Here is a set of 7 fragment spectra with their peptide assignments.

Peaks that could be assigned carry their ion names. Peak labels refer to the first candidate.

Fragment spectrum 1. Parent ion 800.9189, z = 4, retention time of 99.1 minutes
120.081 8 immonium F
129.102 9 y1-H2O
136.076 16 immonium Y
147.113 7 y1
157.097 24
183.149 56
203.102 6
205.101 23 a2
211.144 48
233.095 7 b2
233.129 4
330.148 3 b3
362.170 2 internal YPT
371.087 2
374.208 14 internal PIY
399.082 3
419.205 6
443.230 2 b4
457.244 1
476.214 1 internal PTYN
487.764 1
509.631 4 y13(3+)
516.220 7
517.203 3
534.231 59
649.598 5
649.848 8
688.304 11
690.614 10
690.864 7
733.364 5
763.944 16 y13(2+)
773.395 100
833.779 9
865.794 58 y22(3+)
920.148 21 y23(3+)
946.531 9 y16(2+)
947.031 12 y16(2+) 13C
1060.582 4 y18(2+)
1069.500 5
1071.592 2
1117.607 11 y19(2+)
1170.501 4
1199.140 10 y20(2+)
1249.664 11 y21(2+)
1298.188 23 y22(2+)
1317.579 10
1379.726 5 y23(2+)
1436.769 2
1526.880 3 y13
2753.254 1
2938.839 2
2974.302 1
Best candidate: TMPIYPTYNEVHLDERPFLRPNIISGK - highly likely, 90%

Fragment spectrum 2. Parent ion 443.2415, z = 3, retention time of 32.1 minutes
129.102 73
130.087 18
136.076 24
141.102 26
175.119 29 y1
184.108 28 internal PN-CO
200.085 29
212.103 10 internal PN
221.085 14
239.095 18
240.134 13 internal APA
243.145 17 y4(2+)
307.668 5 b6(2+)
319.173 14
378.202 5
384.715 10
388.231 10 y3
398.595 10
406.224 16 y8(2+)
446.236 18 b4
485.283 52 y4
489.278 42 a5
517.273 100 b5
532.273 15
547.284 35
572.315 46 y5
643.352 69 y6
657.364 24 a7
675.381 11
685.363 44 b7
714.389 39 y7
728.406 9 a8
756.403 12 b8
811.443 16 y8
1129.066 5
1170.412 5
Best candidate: RTSTAPAASPNVR - almost certain, 99%

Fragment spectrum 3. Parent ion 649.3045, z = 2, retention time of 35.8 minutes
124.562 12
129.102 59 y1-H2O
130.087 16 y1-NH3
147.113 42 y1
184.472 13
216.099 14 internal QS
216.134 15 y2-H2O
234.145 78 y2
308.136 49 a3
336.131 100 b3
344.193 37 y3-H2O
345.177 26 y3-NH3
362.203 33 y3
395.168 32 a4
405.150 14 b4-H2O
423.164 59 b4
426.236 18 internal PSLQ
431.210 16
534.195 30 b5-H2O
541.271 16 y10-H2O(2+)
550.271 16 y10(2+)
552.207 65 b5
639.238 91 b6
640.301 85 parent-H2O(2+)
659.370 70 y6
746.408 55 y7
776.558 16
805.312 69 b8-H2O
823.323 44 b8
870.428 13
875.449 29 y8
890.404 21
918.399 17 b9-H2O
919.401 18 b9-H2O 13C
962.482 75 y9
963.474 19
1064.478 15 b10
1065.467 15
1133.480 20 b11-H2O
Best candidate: [-17.0265]-QSHSESPSLQSK - almost certain, 99%

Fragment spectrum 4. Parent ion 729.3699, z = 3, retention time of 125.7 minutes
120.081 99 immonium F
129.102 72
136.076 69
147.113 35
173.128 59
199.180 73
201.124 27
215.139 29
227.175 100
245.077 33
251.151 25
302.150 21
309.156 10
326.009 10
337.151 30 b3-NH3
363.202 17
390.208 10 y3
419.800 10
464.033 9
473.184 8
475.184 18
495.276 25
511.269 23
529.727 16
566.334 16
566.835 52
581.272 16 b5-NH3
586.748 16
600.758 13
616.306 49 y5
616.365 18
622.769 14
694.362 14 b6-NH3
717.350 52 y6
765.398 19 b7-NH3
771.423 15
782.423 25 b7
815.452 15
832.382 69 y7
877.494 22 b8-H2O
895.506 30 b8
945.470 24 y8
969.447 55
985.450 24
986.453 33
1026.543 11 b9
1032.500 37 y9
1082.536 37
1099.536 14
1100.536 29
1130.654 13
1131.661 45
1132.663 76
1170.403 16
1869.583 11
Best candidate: QPQPFLALMQSLDTPETNR - almost certain, 99%

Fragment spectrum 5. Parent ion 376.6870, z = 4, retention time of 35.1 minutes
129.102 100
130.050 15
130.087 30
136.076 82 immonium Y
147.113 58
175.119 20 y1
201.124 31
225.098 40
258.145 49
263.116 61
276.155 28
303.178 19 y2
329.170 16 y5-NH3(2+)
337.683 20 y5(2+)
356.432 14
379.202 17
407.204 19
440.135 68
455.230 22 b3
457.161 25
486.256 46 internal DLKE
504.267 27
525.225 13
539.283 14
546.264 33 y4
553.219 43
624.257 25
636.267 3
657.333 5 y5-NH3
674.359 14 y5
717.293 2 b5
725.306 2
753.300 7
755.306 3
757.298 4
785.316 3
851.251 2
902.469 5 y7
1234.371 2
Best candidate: KYYM[+15.9949]DLKENQR - almost certain, 99%

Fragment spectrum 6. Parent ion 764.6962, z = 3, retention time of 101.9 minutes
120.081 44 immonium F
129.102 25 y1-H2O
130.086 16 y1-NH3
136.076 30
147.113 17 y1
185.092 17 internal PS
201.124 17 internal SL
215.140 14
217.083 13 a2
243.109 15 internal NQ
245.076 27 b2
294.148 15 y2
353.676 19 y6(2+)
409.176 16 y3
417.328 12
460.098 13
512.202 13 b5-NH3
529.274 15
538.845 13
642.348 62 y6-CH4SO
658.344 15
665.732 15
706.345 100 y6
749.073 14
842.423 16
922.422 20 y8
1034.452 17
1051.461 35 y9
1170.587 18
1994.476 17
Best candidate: EDLNGPFLNQLETDPSLDM[+15.9949]K - highly likely, 90%

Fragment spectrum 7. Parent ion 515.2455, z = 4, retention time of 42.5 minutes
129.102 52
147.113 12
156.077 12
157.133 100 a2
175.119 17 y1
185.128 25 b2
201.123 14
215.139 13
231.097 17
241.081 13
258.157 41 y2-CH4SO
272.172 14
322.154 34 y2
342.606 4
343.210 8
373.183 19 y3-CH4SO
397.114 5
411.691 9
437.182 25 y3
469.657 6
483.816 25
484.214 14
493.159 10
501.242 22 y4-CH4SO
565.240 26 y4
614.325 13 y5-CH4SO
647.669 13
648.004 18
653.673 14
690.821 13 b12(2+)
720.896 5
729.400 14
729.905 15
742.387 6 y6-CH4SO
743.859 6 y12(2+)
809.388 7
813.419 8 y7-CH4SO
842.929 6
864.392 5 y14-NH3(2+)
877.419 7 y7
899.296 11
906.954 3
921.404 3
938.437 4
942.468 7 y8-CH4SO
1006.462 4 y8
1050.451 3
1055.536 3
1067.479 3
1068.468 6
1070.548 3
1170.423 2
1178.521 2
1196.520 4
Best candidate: ALEEETKNHEAQIQDM[+15.9949]R - almost certain, 99%

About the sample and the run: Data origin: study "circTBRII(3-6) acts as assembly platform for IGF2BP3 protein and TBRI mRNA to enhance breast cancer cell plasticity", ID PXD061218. The origin of the sample is Homo sapiens. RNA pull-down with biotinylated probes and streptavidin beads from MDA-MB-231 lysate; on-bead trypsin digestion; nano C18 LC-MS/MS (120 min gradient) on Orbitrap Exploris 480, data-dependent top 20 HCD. Experimental condition: strain: MDA-MB-231; material: cell lysate; extract: RNA pull-down with biotinylated antisense probe, on-bead tryptic digest. The digest was prepared with trypsin. Fragment spectra were generated by HCD and measured on Orbitrap Exploris 480.